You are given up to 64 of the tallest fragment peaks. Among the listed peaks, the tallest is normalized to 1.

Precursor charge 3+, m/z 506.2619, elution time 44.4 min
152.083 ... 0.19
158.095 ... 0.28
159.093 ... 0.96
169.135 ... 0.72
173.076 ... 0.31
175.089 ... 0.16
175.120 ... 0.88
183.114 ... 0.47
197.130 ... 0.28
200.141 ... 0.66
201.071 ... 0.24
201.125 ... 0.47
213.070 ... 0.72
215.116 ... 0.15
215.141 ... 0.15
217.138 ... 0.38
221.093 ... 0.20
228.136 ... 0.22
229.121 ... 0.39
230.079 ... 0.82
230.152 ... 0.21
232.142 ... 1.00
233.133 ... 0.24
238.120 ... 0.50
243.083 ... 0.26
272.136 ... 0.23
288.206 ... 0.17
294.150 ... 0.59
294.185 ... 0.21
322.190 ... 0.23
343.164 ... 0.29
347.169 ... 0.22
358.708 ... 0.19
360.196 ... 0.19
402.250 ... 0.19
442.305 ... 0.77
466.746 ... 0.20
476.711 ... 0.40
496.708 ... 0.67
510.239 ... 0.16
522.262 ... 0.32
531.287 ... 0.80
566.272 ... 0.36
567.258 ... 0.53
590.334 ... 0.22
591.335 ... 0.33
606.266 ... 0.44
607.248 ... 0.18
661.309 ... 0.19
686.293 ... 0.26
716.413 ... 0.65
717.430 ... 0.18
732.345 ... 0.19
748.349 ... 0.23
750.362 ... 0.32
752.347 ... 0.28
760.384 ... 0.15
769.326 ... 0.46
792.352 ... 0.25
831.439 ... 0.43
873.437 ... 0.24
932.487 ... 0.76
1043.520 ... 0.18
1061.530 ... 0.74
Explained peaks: 175.120 [y1 +R] | 288.206 [y2 +I] | 402.250 [y3 +N] | 531.287 [y4 +E] | 716.413 [y6 +GK] | 358.708 [y6^2+] | 831.439 [y7 +D] | 932.487 [y8 +T] | 466.746 [y8^2+] | 1061.530 [y9 +E] | 229.121 [b2 +LD] | 343.164 [b3 +N] | 158.095 [y1-17] | 1043.520 [y9-18] | 522.262 [y9-18^2+] | 201.125 [a2]
Sequence: LDNIETDGKENIR (confidence 99%)
Mods: none; Monoisotopic mass: 1515.7529 Da; Measured neutral mass: 1515.764 Da

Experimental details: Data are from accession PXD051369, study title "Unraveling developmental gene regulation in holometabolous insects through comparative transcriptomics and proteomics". Organism(s): Bombyx mori. Sample conditions: material: whole animal; time: egg, freshly laid (white); stage: egg. Proteins were digested with trypsin. Acquisition: HCD on Orbitrap Exploris 480.